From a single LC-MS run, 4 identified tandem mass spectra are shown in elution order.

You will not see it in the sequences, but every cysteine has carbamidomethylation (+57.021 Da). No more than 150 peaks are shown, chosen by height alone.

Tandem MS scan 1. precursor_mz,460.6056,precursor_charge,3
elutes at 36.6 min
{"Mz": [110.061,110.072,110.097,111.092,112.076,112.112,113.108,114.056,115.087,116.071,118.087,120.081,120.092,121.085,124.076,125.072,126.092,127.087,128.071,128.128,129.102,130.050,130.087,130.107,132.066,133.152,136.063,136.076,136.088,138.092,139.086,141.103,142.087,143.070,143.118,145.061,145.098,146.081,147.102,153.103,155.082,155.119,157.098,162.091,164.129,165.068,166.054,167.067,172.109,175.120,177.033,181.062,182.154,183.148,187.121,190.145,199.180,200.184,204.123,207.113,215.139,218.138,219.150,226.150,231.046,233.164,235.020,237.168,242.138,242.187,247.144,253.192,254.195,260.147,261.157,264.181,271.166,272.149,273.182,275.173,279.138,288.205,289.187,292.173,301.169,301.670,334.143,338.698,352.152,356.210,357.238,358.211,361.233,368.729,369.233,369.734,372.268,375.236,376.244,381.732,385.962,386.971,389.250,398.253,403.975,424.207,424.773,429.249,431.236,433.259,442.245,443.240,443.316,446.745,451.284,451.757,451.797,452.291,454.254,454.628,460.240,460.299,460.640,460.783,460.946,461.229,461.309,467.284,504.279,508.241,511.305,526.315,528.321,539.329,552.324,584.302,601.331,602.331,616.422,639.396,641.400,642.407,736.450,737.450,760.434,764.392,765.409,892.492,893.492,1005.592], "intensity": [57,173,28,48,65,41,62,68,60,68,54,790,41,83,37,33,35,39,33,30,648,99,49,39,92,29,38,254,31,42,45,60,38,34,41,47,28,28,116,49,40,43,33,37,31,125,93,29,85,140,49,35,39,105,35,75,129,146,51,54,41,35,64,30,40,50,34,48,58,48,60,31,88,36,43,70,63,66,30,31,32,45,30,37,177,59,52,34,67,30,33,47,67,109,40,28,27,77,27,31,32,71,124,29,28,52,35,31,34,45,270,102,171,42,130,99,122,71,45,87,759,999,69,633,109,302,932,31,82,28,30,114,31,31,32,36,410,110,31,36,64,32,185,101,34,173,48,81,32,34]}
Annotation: imm(F) = 120.08 | imm(F) isotope = 121.09 | imm(Y) = 136.08 | y1 = 175.12 | y2 = 288.21 | y5++ = 301.17 | y5++ isotope = 301.67 | b3-NH3 = 358.21 | b3 = 375.24 | b6-NH3++ = 381.73 | y7++ = 446.75 | y4 = 504.28 | y5-NH3 = 584.30 | y5 = 601.33 | y5 isotope = 602.33 | b5 = 616.42 | y6 = 764.39 | y7 = 892.49 | y7 isotope = 893.49 | b8 = 1005.59
Matches:
- KVFLKYPESLR [almost certain, 99%]
Intensity explained: 19% | Stretches of unproven order: K1-F3

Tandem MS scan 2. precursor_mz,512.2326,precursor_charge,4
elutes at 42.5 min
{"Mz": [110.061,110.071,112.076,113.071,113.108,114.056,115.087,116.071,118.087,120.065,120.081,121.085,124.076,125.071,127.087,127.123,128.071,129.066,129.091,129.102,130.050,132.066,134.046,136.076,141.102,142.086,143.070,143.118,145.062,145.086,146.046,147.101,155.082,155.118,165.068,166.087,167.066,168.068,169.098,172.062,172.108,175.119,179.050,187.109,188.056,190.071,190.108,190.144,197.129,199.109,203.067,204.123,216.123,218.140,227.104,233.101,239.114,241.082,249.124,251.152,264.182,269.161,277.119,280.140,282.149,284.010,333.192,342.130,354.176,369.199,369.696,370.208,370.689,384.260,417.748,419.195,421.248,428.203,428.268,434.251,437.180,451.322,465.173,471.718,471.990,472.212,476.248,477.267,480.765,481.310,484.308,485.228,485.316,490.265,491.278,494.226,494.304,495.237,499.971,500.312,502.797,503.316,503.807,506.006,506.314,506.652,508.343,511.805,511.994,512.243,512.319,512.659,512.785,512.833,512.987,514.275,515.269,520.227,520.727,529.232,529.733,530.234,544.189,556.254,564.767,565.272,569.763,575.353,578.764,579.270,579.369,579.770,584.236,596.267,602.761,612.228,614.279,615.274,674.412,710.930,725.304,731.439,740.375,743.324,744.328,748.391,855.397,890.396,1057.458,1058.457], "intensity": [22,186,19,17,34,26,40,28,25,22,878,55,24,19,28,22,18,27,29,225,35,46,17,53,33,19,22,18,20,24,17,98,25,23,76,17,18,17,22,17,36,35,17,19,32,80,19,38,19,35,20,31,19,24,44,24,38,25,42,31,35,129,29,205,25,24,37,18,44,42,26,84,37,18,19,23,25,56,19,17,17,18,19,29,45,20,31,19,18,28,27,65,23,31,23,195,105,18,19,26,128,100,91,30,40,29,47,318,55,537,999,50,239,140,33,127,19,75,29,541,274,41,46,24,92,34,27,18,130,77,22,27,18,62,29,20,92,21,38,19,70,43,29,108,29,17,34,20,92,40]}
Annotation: imm(H) = 110.07 | b3-H2O++ = 113.07 | imm(F) = 120.08 | imm(F) isotope = 121.09 | PE-CO internal = 199.11 | DS internal = 203.07 | PE internal = 227.10 | TH internal = 239.11 | b5-NH3++ = 249.12 | y2-H2O = 251.15 | y2 = 269.16 | FE internal = 277.12 | DPE internal = 342.13 | y3 = 370.21 | b7++ = 370.69 | b8-H2O++ = 419.20 | b8++ = 428.20 | b9++ = 471.72 | y8++ = 495.24 | b5 = 514.28 | b10-H2O++ = 520.23 | b10-H2O++ isotope = 520.73 | b10++ = 529.23 | b10++ isotope = 529.73 | b10++ 2nd isotope = 530.23 | PEDSD internal = 544.19 | b11-H2O++ = 569.76 | b11++ = 578.76 | b11++ isotope = 579.27 | b11++ 2nd isotope = 579.77 | y10++ = 596.27 | y5 = 614.28 | y6-H2O = 725.30 | b7 = 740.38 | y6 = 743.32 | y6 isotope = 744.33 | b8 = 855.40 | y7 = 890.40 | b10 = 1057.46 | b10 isotope = 1058.46
Matches:
- GGKRDPEDSDVFEEDTHL [almost certain, 99%]
Intensity explained: 38% | Stretches of unproven order: G1-D5, P6-E7, E14-D15, H17-L18

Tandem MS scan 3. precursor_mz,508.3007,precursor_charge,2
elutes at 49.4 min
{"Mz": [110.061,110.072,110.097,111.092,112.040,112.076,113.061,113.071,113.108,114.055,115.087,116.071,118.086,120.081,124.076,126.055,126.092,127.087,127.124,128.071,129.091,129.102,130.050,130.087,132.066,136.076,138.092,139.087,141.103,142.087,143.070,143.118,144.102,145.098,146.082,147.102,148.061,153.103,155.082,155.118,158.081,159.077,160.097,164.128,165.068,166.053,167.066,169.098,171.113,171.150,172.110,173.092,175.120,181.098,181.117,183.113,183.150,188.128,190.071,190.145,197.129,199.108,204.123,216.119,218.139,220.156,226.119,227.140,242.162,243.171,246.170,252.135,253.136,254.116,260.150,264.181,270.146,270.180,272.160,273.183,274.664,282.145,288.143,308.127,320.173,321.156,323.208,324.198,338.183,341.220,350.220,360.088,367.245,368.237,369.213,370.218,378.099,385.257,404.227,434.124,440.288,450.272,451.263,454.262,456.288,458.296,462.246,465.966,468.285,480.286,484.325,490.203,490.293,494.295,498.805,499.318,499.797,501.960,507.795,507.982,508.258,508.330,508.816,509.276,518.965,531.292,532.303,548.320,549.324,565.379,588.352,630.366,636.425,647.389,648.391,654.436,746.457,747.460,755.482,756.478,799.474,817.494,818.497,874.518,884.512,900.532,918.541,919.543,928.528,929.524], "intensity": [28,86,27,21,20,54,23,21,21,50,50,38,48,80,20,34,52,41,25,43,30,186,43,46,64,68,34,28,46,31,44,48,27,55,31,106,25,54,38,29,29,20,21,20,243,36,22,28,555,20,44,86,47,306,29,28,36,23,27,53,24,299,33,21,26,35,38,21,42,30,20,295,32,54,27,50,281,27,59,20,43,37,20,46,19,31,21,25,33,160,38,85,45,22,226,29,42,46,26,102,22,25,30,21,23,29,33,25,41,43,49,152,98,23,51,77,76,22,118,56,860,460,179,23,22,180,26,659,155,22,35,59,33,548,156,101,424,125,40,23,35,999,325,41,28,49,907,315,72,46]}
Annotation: imm(Y) = 136.08 | TA-CO internal = 145.10 | TA-H2O internal = 155.08 | a2 = 171.11 | TA internal = 173.09 | b2-H2O = 181.10 | VP internal = 197.13 | b2 = 199.11 | b3-H2O = 252.14 | b3-H2O isotope = 253.14 | b3 = 270.15 | AVV internal = 270.18 | TAV internal = 272.16 | y4++ = 274.66 | y2-H2O = 320.17 | y2-NH3 = 321.16 | y5++ = 324.20 | y2 = 338.18 | a4 = 341.22 | PLR internal = 367.25 | b4 = 369.21 | b4 isotope = 370.22 | a5 = 440.29 | b5-H2O = 450.27 | y3 = 451.26 | b5 = 468.29 | y4-NH3 = 531.29 | y4 = 548.32 | y4 isotope = 549.32 | y5-NH3 = 630.37 | y5 = 647.39 | y5 isotope = 648.39 | y6 = 746.46 | y6 isotope = 747.46 | y7 = 817.49 | y7 isotope = 818.50 | y8-H2O = 900.53 | y8 = 918.54 | y8 isotope = 919.54
Matches:
- PTAVVPLRY [almost certain, 99%]
Intensity explained: 55% | Stretches of unproven order: R8-Y9

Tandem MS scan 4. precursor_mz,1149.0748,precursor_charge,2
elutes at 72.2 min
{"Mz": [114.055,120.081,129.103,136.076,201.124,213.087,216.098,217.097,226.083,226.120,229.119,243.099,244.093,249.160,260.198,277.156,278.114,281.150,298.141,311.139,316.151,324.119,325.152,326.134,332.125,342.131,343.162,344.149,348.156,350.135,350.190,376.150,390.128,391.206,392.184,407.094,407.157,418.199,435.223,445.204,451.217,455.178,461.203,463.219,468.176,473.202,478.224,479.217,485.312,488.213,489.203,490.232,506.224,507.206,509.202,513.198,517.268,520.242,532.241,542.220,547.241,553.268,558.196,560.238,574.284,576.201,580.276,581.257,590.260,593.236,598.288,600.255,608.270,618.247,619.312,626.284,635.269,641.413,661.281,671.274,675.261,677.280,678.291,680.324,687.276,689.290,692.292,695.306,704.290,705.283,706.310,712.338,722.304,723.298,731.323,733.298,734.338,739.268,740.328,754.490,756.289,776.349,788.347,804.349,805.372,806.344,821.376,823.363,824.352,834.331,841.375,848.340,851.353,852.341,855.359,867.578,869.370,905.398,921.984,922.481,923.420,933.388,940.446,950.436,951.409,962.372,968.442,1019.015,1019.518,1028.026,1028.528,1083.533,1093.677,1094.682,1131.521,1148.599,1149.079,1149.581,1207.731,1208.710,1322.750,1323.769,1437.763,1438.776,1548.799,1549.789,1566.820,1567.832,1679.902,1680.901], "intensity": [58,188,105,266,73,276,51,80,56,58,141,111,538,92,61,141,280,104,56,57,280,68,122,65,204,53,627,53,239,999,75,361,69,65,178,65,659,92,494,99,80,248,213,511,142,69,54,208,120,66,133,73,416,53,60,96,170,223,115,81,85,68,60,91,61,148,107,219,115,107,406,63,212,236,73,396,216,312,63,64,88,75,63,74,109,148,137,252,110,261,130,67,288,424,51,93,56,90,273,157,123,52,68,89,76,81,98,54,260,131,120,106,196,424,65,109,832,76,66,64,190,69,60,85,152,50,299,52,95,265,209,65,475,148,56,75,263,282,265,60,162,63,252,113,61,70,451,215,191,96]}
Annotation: b1 = 114.06 | imm(Y) = 136.08 | b2 = 243.10 | y2 = 260.20 | b4 = 455.18 | y4 = 485.31 | b5 = 618.25 | y5 = 641.41 | b6 = 731.32 | y6 = 754.49 | y7 = 867.58 | y15++ = 921.98 | y15++ isotope = 922.48 | y17-H2O++ = 1019.02 | y17-NH3++ = 1019.52 | y17++ = 1028.03 | y17++ isotope = 1028.53 | b18++ = 1083.53 | y9 = 1093.68 | y9 isotope = 1094.68 | prec++ = 1149.08 | prec++ isotope = 1149.58 | y10 = 1207.73 | y11 = 1322.75 | y12 = 1437.76 | y12 isotope = 1438.78 | y13-H2O = 1548.80 | y13-NH3 = 1549.79 | y13 = 1566.82 | y13 isotope = 1567.83 | y14 = 1679.90 | y14 isotope = 1680.90
Matches:
- (ac)-AEPDYIEDDNPELIRPQKL [almost certain, 99%]
Intensity explained: 23% | Stretches of unproven order: P3-D4, P11-E12, P16-Q17

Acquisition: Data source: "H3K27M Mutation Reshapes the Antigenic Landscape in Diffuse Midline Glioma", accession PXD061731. Biological source: Homo sapiens. The study asks how the H3K27M histone mutation shapes HLA class I peptide presentation in paediatric diffuse midline glioma. Patient-derived H3K27M-mutant cell lines and isogenic lines with the mutant allele knocked out were profiled by immunopeptidomics, basal and after IFN-gamma stimulation. This subset holds the untreated BT245 parental and knockout samples, each as two acetonitrile fraction pools. Cell pellets lysed in CHAPS buffer; HLA-I complexes immunoprecipitated with W6/32 on magnetic protein A beads; acid elution, C18 cleanup, stepwise acetonitrile fractions pooled into three pools; nanoLC C18 90-min gradient, Orbitrap Exploris 480 DDA, HCD. Sample conditions: strain: BT245; material: cells; genotype: H3K27M mutant (parental); health: diffuse midline glioma, H3K27-altered; treatment: untreated; medium: tumour stem medium; extract: HLA class I immunoprecipitation (W6/32). Undigested sample; no protease applied. Recorded with HCD fragmentation (instrument: Orbitrap Exploris 480).